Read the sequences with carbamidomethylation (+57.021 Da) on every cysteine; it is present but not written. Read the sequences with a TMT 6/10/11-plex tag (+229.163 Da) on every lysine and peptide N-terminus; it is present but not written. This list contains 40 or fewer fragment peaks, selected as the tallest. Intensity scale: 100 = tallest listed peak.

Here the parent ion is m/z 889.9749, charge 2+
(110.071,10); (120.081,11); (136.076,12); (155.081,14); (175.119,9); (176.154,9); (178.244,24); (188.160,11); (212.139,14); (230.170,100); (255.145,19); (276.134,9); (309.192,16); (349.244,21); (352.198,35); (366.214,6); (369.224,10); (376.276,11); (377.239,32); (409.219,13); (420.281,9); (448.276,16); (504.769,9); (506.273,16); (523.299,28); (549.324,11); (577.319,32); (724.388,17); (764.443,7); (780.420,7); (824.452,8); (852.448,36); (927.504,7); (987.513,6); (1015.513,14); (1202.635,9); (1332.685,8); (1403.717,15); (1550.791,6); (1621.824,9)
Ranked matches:
#1 FAEFQYLQPGPPR (99%)
Mods: only the fixed ones
Monoisotopic mass: 1777.9354 Da
Precursor mass error: -0.1 ppm
Share of listed intensity explained: 77%
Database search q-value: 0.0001
From protein: Cell cycle and apoptosis regulator protein 2 (CCAR2, Q8N163)
Position in protein: 405-417
Species: Homo sapiens
Annotated peaks: 120.081: imm. F, 136.076: imm. Y, 155.081: PG internal, 175.119: y1, 230.170: whole tag, 255.145: y2-NH3, 276.134: FQ internal, 349.244: a1, 352.198: y3-NH3, 369.224: y3, 377.239: b1, 409.219: y4-NH3, 420.281: a2, 448.276: b2, 506.273: y5-NH3, 523.299: y5, 549.324: a3, 577.319: b3, 724.388: b4, 764.443: y7, 824.452: a5, 852.448: b5, 927.504: y8, 987.513: a6, 1015.513: b6, 1202.635: y10

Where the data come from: Biological source: Homo sapiens. The sample: material: secretome (cell culture supernatant). enzyme=trypsin. Analysis was carried out on Q Exactive.